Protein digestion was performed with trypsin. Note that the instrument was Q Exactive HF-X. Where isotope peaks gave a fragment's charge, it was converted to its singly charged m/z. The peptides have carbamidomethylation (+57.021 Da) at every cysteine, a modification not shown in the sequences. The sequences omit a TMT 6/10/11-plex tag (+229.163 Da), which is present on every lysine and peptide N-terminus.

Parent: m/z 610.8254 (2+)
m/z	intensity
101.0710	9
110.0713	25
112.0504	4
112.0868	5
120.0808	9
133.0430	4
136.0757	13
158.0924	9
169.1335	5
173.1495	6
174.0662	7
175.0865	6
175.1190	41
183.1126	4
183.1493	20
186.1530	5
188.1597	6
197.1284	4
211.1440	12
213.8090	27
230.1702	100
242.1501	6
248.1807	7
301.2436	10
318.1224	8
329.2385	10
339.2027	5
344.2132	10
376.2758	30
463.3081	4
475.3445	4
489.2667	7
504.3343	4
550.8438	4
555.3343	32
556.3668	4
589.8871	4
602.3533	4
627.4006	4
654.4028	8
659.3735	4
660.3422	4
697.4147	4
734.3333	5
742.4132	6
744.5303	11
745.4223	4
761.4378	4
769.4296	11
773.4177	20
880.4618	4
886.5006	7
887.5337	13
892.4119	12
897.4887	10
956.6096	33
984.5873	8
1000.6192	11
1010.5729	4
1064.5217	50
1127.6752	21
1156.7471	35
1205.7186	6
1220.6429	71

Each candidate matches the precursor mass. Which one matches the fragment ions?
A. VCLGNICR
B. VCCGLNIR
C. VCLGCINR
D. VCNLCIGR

A

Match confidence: 0.99
What each peak is: 175.1190 y1, 892.4119 y7, 329.2385 b1, 489.2667 b2, 602.3533 b3, 659.3735 b4, 773.4177 b5, 886.5006 b6, 158.0924 y1-NH3, 318.1224 y2-NH3, 301.2436 a1, 745.4223 a5, 1220.6429 precursor, 112.0868 imm(R-NH3), 133.0430 imm(C(cam)), 230.1702 intact tag